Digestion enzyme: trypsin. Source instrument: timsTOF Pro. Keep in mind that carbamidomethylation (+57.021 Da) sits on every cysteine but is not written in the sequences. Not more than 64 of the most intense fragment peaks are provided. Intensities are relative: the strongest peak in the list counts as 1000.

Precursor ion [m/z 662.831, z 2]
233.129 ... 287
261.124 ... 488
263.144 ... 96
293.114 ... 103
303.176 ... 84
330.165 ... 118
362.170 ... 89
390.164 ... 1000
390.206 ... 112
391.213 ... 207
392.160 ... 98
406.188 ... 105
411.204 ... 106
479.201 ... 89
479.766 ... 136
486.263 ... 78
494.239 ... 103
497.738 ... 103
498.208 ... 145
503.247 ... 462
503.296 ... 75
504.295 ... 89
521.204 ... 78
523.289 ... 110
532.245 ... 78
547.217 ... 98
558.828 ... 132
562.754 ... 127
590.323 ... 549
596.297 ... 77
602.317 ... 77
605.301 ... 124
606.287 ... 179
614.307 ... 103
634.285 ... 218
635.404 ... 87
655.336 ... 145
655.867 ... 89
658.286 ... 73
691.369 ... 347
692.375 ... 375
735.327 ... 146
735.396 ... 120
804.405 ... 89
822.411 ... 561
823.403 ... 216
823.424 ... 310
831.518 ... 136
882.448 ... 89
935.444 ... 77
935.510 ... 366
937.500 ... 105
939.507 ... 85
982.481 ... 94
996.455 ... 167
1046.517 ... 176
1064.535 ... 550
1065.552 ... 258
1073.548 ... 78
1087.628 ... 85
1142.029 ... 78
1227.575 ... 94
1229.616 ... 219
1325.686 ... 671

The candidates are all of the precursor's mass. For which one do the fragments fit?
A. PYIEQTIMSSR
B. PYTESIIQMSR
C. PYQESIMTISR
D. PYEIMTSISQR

D. b and y ions matched in the spectrum: 5 for A, 5 for B, 3 for C and 15 for D.

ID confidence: 0.99
What each peak is: 233.129 (a2); 261.124 (b2); 293.114 (int(YE)); 303.176 (y2); 362.170 (a3); 390.164 (b3); 390.206 (y3); 486.263 (y4-NH3); 503.247 (b4); 503.296 (y4); 590.323 (y5); 605.301 (y10-H2O++); 614.307 (y10++); 634.285 (b5); 691.369 (y6); 735.327 (b6); 804.405 (y7-H2O); 822.411 (y7); 935.444 (b8); 935.510 (y8); 1046.517 (y9-H2O); 1064.535 (y9)